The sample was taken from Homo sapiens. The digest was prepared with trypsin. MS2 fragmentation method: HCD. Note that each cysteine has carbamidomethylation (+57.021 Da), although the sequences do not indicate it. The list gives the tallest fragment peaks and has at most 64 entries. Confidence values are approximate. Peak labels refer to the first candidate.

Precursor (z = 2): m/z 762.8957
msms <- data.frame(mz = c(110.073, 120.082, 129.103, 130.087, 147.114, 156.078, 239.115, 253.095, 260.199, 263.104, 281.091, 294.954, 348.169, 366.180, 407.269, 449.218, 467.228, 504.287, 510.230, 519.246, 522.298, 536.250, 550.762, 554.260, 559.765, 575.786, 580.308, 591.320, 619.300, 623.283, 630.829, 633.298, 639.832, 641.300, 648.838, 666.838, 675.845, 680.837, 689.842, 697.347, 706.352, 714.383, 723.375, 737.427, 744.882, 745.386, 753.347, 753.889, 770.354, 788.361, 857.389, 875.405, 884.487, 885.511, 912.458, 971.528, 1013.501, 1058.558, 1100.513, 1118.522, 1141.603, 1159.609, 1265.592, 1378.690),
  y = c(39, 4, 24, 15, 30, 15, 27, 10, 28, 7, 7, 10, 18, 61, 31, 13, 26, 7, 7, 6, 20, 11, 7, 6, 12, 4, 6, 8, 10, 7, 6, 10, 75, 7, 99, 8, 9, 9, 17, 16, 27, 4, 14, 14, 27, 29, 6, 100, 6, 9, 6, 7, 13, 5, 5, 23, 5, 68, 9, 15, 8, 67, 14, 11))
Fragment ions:
m/z 110.073: imm(H)
m/z 120.082: imm(F)
m/z 129.103: y1-H2O+
m/z 130.087: y1-NH3+
m/z 147.114: y1+
m/z 239.115: HT internal
m/z 253.095: DH internal
m/z 260.199: y2+
m/z 263.104: DF internal
m/z 348.169: b3-H2O+
m/z 366.180: b3+
m/z 407.269: y3+
m/z 449.218: b4-H2O+
m/z 467.228: b4+
m/z 504.287: y4-H2O+
m/z 522.298: y4+
m/z 536.250: b5-H2O+
m/z 550.762: b10-H2O++
m/z 554.260: b5+
m/z 559.765: b10++
m/z 580.308: y10++
m/z 623.283: b6-H2O+
m/z 633.298: b11++
m/z 639.832: y11-H2O++
m/z 641.300: b6+
m/z 648.838: y11++
m/z 680.837: b12-H2O++
m/z 689.842: b12++
m/z 697.347: y12-H2O++
m/z 706.352: y12++
m/z 737.427: y6+
m/z 753.889: p-H2O++
m/z 770.354: b7-H2O+
m/z 788.361: b7+
m/z 857.389: b8-H2O+
m/z 875.405: b8+
m/z 884.487: y7+
m/z 971.528: y8+
m/z 1058.558: y9+
m/z 1100.513: b10-H2O+
m/z 1118.522: b10+
m/z 1141.603: y10-H2O+
m/z 1159.609: y10+
m/z 1265.592: b11+
Leading candidate: LDHTSSFSKDFLK
Confidence: high
Other possibilities: none close
Mods: none; Matched intensity: 84%; Cleavages seen: 12 of 12; Protein match: Protein phosphatase Slingshot homolog 1 (SSH1, Q8WYL5); Residues: 905-917; Species: Homo sapiens; Residues whose order the peaks leave open: none